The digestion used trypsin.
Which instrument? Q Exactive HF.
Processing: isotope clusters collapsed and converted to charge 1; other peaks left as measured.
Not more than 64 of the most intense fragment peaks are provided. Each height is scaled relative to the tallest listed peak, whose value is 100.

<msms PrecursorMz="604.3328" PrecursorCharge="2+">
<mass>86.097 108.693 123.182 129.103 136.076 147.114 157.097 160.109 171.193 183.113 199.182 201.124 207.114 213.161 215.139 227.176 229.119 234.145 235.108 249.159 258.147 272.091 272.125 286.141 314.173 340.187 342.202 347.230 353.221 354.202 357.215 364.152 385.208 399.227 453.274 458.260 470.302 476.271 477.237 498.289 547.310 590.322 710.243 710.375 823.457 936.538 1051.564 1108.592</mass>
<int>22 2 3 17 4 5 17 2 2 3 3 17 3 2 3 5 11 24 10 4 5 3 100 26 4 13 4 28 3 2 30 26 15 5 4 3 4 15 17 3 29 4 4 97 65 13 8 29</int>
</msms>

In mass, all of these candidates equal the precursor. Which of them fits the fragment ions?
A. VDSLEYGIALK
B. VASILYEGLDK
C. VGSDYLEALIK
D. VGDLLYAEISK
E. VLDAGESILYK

Best fit: D
The matched b and y ions number 2 for A, 3 for B, 4 for C, 14 for D and 4 for E.

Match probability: 99%
Fragment annotation:
* 147.114 = y1
* 234.145 = y2
* 347.230 = y3
* 476.271 = y4
* 547.310 = y5
* 710.375 = y6
* 823.457 = y7
* 936.538 = y8
* 1051.564 = y9
* 1108.592 = y10
* 157.097 = b2
* 272.125 = b3
* 385.208 = b4
* 498.289 = b5
* 458.260 = y4-18
* 129.103 = a2
* 357.215 = a4
* 183.113 = internal IS-18
* 199.182 = internal LL-28
* 201.124 = internal IS
* 207.114 = internal YA-28
* 227.176 = internal LL
* 229.119 = internal DL
* 235.108 = internal YA
* 286.141 = internal GDL
* 314.173 = internal AEI
* 342.202 = internal DLL
* 364.152 = internal YAE
* 399.227 = internal GDLL
* 477.237 = internal LYAE
* 86.097 = imm L/I
* 136.076 = imm Y